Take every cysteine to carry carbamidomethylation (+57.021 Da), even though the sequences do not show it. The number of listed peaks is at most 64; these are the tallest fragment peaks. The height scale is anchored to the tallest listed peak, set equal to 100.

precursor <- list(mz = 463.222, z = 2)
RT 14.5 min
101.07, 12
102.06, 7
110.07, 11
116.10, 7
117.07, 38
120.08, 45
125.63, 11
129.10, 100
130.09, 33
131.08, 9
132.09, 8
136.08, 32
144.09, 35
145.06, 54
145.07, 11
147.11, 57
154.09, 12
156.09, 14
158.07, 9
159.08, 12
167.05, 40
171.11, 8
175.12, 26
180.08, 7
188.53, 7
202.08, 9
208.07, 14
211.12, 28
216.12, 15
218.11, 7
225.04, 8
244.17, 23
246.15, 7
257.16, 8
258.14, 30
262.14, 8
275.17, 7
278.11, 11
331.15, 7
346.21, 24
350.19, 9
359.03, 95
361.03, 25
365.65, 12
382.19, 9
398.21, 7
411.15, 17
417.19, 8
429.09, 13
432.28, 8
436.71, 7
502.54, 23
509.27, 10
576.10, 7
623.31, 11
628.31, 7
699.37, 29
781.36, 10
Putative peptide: SGGTNYAQK
Match confidence: high, 99%
Mods: none; Chemical formula: C38H60N12O15; Monoisotopic mass: 924.4301 Da; Explained intensity: 39%; From protein: Immunoglobulin heavy variable 1-2 (IGHV1-2, P23083); Residues: 74-82; Taxon: Homo sapiens; Neutral mass: 924.429 Da; Termini: one end was not made by the enzyme
Marked peaks:
101.07: imm. Q
117.07: a2
129.10: y1-H2O
130.09: y1-NH3
136.08: imm. Y
145.06: b2
147.11: y1
202.08: b3
257.16: y2-H2O
258.14: y2-NH3
275.17: y2
346.21: y3
382.19: y7-H2O²⁺
509.27: y4
623.31: y5

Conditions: The study covers Mycobacterium tuberculosis and Homo sapiens. Proteins digested by filter-aided sample preparation (FASP) with trypsin; shotgun LC-MS/MS on an Ultimate 3000 nano-LC coupled to a Q Exactive mass spectrometer, data-dependent acquisition. Conditions of this sample: extract: FASP tryptic digest. Protease for the digest: trypsin. For these measurements the instrument was Q Exactive and fragmentation was done by HCD.